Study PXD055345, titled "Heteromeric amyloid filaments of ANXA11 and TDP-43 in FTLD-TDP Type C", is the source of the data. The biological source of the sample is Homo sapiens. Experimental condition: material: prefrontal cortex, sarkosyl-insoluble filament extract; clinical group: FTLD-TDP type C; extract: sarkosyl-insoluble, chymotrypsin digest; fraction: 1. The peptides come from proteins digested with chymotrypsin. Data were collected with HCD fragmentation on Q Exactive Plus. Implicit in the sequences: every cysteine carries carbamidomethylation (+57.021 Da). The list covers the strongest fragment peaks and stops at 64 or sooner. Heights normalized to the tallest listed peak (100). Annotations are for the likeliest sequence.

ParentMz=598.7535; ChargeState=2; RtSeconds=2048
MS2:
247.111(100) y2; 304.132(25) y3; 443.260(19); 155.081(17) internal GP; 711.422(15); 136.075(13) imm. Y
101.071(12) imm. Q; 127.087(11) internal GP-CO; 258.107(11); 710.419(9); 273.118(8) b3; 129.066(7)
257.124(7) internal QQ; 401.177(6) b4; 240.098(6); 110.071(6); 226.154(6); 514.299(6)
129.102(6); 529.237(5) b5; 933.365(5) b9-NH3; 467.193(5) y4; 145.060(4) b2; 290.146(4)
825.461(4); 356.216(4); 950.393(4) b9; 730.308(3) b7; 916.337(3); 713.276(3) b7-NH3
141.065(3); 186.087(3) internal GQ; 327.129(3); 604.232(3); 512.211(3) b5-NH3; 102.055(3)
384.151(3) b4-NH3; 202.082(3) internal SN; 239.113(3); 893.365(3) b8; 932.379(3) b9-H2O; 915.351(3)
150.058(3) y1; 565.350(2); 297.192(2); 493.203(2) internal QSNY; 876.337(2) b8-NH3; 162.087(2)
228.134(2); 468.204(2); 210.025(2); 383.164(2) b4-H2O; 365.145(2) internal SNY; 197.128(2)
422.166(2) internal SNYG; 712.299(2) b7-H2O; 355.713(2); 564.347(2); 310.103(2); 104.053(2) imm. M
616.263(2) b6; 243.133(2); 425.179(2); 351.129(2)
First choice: SGQQQSNYGPM (secure, 99%)
Mods: none; Molecular formula: C48H73N15O19S; Monoisotopic mass: 1195.4928 Da; Mass error: -0.3 ppm; Precursor neutral mass: 1195.492 Da; Peptide ends: one end was not made by the enzyme